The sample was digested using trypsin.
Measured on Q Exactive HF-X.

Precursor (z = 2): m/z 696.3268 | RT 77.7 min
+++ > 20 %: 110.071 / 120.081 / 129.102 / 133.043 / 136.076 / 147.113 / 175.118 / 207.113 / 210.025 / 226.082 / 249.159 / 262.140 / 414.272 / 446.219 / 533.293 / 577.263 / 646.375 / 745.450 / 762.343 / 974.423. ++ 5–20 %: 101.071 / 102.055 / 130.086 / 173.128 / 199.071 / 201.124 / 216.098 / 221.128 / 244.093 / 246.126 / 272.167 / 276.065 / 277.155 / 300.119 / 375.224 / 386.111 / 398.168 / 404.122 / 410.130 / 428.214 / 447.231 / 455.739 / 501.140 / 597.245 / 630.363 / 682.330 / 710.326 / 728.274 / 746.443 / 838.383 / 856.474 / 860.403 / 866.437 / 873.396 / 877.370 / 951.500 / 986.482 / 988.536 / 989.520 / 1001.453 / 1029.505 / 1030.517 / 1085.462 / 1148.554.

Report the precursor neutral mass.
A neutral mass of 1390.639 Da follows from (m/z − 1.00728) × 2.

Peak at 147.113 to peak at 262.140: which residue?
The gap comes to 115.027. The residue that fits is aspartate (D), residue mass 115.027.

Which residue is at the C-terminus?
Lysine [K].

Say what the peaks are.
147.113  y1
262.140  y2
375.224  y3
533.293  y5
646.375  y6
745.450  y7
988.536  y9
1148.554  y10
244.093  b2
404.122  b3
129.102  y1-H2O
130.086  y1-NH3
856.474  y8-NH3
226.082  b2-H2O
386.111  b3-H2O
501.140  b4-H2O
728.274  b6-H2O
102.055  a1
216.098  a2
101.071  Q immonium
133.043  C(cam) immonium

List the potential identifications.
ENC[Carbamidomethyl]DQVISALDK
Match probability: 0.99

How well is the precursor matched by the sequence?
The theoretical m/z is 696.3272, which gives an error of -0.6 ppm.

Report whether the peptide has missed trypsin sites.
No missed sites.

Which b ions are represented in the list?
b2 and b3.

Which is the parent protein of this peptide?
Uncharacterized protein (DPMN_024711, A0A9D4LRV9, Dreissena polymorpha), residues 424 to 435.